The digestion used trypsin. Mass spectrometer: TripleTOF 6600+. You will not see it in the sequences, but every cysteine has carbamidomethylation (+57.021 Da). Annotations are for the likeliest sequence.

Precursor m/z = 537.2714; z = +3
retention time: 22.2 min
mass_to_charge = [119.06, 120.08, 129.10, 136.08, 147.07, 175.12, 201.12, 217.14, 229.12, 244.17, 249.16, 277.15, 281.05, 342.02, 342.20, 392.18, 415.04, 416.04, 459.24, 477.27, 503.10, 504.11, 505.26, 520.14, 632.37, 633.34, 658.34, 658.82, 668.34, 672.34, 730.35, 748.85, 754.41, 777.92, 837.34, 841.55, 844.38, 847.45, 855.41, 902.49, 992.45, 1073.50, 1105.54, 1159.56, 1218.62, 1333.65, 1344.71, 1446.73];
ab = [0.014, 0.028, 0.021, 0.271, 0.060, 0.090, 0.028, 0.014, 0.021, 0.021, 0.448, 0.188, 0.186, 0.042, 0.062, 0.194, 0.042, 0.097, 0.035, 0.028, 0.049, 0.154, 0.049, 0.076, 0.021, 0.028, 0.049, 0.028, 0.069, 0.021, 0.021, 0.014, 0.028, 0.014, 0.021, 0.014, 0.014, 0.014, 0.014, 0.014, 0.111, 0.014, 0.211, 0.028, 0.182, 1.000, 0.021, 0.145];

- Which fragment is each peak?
  y1 175.12, y8 992.45, y9 1105.54, y10 1218.62, y11 1333.65, y12 1446.73, b2 277.15, b3 392.18, b4 505.26, y6-17 730.35, y7-17 844.38, y11-17^2+ 658.82, a2 249.16, a4 477.27, int LD-28 201.12, int LD 229.12, Imm-Y 136.08

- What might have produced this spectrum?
  1) YLDLIMNDSVRDR (confidence 0.99)

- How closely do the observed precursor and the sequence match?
  Calculation gives m/z 537.2716, hence an error of -0.4 ppm.

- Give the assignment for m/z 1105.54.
  m/z 1105.54, ion y9, the last 9 residues (IMNDSVRDR), charge 1+.